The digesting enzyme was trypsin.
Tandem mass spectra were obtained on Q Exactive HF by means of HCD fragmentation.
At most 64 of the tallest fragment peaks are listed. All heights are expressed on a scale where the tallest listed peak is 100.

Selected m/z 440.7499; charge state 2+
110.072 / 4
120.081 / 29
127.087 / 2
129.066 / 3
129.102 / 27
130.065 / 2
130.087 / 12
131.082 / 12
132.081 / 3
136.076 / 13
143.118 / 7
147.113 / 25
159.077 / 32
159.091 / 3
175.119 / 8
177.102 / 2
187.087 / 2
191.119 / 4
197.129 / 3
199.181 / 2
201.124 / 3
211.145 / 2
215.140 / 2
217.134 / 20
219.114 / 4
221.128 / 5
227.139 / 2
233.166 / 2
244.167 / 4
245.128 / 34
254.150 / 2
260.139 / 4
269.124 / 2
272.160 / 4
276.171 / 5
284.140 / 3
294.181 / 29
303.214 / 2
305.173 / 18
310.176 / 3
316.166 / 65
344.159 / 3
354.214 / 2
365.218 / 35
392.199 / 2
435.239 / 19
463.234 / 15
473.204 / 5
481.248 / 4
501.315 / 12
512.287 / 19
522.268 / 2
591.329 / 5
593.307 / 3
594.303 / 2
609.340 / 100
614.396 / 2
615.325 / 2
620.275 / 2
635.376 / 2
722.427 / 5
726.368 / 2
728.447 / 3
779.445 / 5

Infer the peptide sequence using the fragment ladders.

Precursor neutral mass is 879.485 Da (m/z 440.7499, charge state 2+).

y ladder (C-terminus first), start = water + proton (19.018):
y1 147.113: +128.095 = K
y2 294.181: +147.068 = F
y3 365.218: +71.037 = A
y4 512.287: +147.069 = F
y5 609.340: +97.053 = P
y6 722.427: +113.087 = L/I
y7 779.445: +57.018 = G
Between the last y ion and the whole peptide (MH+): 101.05 = T

b ions read from the N-terminal end; the starting point is a proton (1.007):
b2 159.077: +158.070 = a gap consistent with A + S, or G + T
b3 272.160: +113.083 = L/I

The peptide comes out as TGIPFAFK, calculated mass 879.485 Da. The masses do not tell L from I, so that choice is not read from the ladders.

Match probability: 99%
Labelled peaks: y1 (147.113); y2 (294.181); y3 (365.218); y4 (512.287); y5 (609.340); y5(2+) (305.173); y6 (722.427); y7 (779.445); b2 (159.077); b3 (272.160); y1-H2O (129.102); y1-NH3 (130.087); y2-H2O (276.171); b3-H2O (254.150); a2 (131.082); a3 (244.167); internal-FA-CO (191.119); internal-IP (211.145); internal-PF-CO (217.134); internal-FA (219.114); internal-PF (245.128); internal-PFA (316.166); internal-PFAF (463.234); imm. F (120.081)